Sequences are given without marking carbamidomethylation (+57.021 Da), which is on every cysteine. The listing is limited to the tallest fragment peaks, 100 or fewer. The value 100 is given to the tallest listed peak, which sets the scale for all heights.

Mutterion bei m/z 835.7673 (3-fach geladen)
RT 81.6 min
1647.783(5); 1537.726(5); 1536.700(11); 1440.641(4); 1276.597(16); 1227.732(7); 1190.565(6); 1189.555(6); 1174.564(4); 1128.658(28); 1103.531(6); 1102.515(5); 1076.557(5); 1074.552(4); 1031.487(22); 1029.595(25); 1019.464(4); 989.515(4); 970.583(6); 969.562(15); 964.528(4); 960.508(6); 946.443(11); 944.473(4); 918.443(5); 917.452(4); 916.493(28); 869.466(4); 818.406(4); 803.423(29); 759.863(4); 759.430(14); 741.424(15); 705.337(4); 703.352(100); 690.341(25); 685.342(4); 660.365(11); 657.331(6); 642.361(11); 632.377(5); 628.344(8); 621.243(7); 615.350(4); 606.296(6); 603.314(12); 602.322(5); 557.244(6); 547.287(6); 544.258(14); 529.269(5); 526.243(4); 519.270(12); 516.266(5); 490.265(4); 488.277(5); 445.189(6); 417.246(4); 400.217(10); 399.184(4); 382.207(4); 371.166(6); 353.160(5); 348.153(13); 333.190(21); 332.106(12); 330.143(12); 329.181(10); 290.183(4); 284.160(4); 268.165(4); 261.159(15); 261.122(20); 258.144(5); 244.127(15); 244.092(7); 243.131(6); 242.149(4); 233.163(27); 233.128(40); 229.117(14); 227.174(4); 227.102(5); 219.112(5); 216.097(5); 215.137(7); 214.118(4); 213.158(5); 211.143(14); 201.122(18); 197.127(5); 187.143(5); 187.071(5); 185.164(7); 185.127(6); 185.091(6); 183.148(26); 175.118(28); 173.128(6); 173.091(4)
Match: FLAGTGIVPLPYSSADNVPSWWK
P(correct): 0.99
Runners-up: n/a
Chemical formula: C120H173N27O32; Precursor error: +2.4 ppm; Cleavages seen: 14 of 22; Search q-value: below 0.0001; Protein match: Uncharacterized protein (PHATRDRAFT_46303, B7G0S2); Measured neutral mass: 2504.280 Da
Peak labels:
703.352: y5
233.163: a2
1031.487: y8
333.190: y2
1276.597: y11
261.159: b2
969.562: b10
741.424: b8-H2O
759.430: b8
348.153: int. PYS
330.143: int. PYS-H2O
519.270: y3
642.361: b7-H2O
1536.700: y13
660.365: b7
329.181: int. GTGI
621.243: int. PYSSAD
547.287: b6
557.244: int. PSWW
371.166: int. PSW
1190.565: y10 13C
606.296: y4
1189.555: y10
529.269: b6-H2O
1102.515: y9
353.160: int. PSW-H2O
216.097: int. GTG
490.265: b5
284.160: int. VPS
759.863: y13-H2O++
242.149: int. LAG
685.342: y5-H2O
Probable co-eluting peptide: ESDLVVLLISDAAQAK/2 at m/z 836.46, with b3 332.106, y4 417.246, b4 445.189, y5 488.277, b5 544.258, y7 690.341, y8 803.423, y11 1128.658

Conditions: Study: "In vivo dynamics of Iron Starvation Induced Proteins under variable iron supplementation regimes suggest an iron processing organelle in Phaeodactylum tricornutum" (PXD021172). The material is from Phaeodactylum tricornutum. Experimental condition: material: cells. Protease: trypsin. Analysis was carried out on Q Exactive Plus.